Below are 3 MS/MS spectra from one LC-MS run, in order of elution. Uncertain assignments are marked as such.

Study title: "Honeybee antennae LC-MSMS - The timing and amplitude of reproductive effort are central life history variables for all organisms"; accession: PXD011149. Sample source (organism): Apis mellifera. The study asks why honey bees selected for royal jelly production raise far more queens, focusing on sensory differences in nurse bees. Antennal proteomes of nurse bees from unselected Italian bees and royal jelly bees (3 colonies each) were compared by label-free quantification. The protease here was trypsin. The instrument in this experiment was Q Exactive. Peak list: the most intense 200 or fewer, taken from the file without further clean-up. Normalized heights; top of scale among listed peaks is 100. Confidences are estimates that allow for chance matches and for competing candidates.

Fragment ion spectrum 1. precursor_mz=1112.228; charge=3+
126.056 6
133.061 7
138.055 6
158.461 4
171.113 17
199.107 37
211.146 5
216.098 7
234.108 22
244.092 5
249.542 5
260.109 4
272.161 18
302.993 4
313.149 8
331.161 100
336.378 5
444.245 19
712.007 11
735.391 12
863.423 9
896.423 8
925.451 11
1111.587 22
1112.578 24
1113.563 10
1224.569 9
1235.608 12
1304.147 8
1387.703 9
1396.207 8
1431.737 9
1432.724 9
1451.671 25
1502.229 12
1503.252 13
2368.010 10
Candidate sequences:
1. IGTMQSLN(+0.98)ASTTHSIAGSRPTTPHSAVSVLPTN (40%)
2. IGTMQ(+0.98)SLNASTTHSIAGSRPTTPHSAVSVLPTN (10%)
3. IGTMQSLNASTTHSIAGSRPTTPHSAVSVLPTN picked at isotope +1 (5%)
The extra dalton could be deamidation or an isotope peak.
Labelled peaks for the leading candidate: 133.061 (y1), 171.113 (b2), 199.107 (int(PT)), 211.146 (int(LP)), 216.098 (y2-H2O), 234.108 (y2), 272.161 (b3), 313.149 (y3-H2O), 331.161 (y3), 444.245 (y4)

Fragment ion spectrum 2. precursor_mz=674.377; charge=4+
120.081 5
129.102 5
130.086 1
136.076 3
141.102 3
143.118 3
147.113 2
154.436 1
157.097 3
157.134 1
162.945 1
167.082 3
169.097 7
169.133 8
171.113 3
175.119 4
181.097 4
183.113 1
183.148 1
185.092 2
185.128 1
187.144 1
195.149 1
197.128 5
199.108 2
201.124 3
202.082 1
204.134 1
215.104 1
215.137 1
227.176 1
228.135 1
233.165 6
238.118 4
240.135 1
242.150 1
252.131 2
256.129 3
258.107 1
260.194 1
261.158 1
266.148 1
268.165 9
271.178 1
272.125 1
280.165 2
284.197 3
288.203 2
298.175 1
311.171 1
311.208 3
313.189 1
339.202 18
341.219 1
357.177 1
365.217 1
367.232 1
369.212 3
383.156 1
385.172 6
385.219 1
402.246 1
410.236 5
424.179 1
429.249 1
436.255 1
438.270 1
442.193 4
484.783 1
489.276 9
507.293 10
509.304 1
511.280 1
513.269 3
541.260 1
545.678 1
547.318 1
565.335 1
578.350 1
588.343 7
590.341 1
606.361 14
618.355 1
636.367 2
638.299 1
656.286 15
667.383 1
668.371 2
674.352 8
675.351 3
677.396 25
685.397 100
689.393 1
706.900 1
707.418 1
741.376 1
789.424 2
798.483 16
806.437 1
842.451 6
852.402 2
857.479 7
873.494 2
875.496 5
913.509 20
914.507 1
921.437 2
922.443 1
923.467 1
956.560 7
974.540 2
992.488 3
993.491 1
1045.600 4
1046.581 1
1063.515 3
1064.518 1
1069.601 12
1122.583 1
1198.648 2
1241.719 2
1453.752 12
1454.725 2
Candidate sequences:
1. PAVAPAVAPTVAPVPSAEGVDIPVSNIR (99%)
Mods: none
Explained intensity: 76%
Labelled peaks: 129.102 (int(GV-CO)), 141.102 (a2), 143.118 (int(AV-CO)), 157.097 (int(GV)), 167.082 (int(PS-H2O)), 169.097 (b2), 169.133 (int(PV-CO)), 171.113 (int(AV)), 175.119 (y1), 181.097 (int(PT-H2O)), 183.113 (int(TV-H2O)), 185.092 (int(PS)), 197.128 (int(PV)), 199.108 (int(PT)), 201.124 (int(TV)), 202.082 (int(SN)), 215.104 (int(VD)), 228.135 (int(NI)), 238.118 (int(PSA-H2O)), 240.135 (int(APA)), 242.150 (int(AVA)), 256.129 (int(PSA)), 258.107 (int(AEG)), 268.165 (b3), 271.178 (y2-NH3), 272.125 (int(GVD)), 280.165 (int(PTV-H2O)), 288.203 (y2), 298.175 (int(PTV)), 311.208 (a4), 339.202 (b4), 357.177 (int(AEGV)), 365.217 (int(APVP)), 367.232 (int(VAPV)), 369.212 (int(VAPT)), 385.172 (int(PSAE)), 385.219 (y3-NH3), 402.246 (y3), 436.255 (b5), 442.193 (int(PSAEG)), 489.276 (y4), 507.293 (b6), 541.260 (int(PSAEGV)), 565.335 (int(PTVAPV)), 588.343 (y5), 606.361 (b7), 667.383 (y6-H2O), 668.371 (y6-NH3), 677.396 (b8), 685.397 (y6), 798.483 (y7), 857.479 (b10-H2O), 875.496 (b10), 913.509 (y8), 914.507 (y8 isotope), 956.560 (b11-H2O), 1045.600 (b12), 1069.601 (y10), 1198.648 (y11), 1241.719 (b14), 1453.752 (y14)

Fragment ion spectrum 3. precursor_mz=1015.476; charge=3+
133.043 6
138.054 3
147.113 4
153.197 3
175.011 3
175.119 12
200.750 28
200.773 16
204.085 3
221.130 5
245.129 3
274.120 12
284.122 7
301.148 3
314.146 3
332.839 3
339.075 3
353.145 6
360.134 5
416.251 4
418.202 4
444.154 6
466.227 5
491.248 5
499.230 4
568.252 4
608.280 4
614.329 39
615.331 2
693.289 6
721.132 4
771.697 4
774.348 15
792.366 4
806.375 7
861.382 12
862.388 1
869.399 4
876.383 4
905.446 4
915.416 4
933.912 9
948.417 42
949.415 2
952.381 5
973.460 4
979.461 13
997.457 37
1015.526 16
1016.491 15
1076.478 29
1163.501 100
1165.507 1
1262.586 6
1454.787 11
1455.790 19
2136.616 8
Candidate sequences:
1. LC(+57.02)AQYGLVC(+57.02)IPFGGGTSVSGASSC(+57.02)PVNER picked at isotope +1 (90%)
Mods: carbamidomethylation on C2, carbamidomethylation on C9 and carbamidomethylation on C24
Explained intensity: 53%
Labelled peaks: 133.043 (imm. C(cam)), 175.119 (y1), 245.129 (int(PF)), 274.120 (b2), 360.134 (int(C(+57.02)AQ)), 418.202 (y3), 614.329 (y5), 615.331 (y5 isotope), 693.289 (b6), 774.348 (y6), 806.375 (b7), 861.382 (y7), 862.388 (y7 isotope), 876.383 (y18-NH3++), 905.446 (b8), 948.417 (y8), 949.415 (y8 isotope), 1076.478 (y10), 1163.501 (y11), 1262.586 (y12)